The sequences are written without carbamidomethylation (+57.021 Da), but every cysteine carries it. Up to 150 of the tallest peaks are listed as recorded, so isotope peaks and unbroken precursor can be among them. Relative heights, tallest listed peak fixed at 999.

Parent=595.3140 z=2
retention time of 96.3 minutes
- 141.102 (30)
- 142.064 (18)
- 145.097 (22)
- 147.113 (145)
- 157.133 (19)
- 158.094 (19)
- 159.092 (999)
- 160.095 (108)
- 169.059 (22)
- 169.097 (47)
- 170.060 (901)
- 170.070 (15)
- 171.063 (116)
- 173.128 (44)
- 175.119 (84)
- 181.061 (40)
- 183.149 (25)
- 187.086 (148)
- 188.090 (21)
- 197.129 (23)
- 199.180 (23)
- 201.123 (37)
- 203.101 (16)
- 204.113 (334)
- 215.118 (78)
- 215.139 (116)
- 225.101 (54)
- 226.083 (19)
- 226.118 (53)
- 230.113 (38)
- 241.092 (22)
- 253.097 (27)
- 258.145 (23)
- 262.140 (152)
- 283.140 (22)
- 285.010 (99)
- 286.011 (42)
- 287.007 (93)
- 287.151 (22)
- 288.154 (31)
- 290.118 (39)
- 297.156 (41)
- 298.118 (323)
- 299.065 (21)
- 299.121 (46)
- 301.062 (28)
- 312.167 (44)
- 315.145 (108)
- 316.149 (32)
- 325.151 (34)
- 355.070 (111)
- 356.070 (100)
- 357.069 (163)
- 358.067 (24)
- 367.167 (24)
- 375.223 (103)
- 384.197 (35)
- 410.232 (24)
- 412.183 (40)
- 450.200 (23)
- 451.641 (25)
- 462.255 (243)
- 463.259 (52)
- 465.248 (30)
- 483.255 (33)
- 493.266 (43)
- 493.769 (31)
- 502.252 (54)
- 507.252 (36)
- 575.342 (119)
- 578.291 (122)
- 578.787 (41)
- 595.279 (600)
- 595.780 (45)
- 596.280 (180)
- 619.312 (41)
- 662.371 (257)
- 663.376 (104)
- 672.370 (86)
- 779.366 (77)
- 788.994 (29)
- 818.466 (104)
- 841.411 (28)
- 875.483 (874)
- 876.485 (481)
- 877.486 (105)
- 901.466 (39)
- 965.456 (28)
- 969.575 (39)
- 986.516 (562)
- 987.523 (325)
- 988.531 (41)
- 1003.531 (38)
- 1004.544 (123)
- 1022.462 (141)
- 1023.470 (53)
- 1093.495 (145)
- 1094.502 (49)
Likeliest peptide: WQGGVSLSLDK
Certainty: 0.99
Modifications: none; Formula: C53H84N14O17; Calculated monoisotopic mass: 1188.6139 Da; Matched intensity: 51%; Bonds covered: 9 of 10; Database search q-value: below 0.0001; Protein match: Uncharacterized protein (Bd2005, Q6MLK3); Species: Bdellovibrio bacteriovorus; Observed mass: 1188.613 Da
Labelled peaks: 147.113: y(1), 262.140: y(2), 375.223: y(3), 462.255: y(4), 575.342: y(5), 662.371: y(6), 818.466: y(8), 875.483: y(9), 1003.531: y(10), 315.145: b(2), 986.516: y(10)-NH3, 493.266: y(10)-H2O 2+, 298.118: b(2)-NH3, 287.151: a(2), 173.128: internal SL-CO, 201.123: internal SL, 288.154: internal SLS, 316.149: internal SLD, 159.092: imm. W, 160.095: imm. W 13C, 299.121: b(2)-NH3 13C, 463.259: y(4) 13C, 493.769: y(10)-H2O 2+ 13C, 663.376: y(6) 13C, 876.485: y(9) 13C, 877.486: y(9) 13C2, 987.523: y(10)-NH3 13C, 988.531: y(10)-NH3 13C2

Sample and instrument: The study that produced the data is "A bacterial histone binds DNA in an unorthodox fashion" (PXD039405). Sample conditions: organism: Bdellovibrio bacteriovorus; material: cells; extract: whole cell extract; method: Q Exactive, HCD, 120 min gradient. Digestion protease: trypsin. The peptide ions were fragmented by HCD.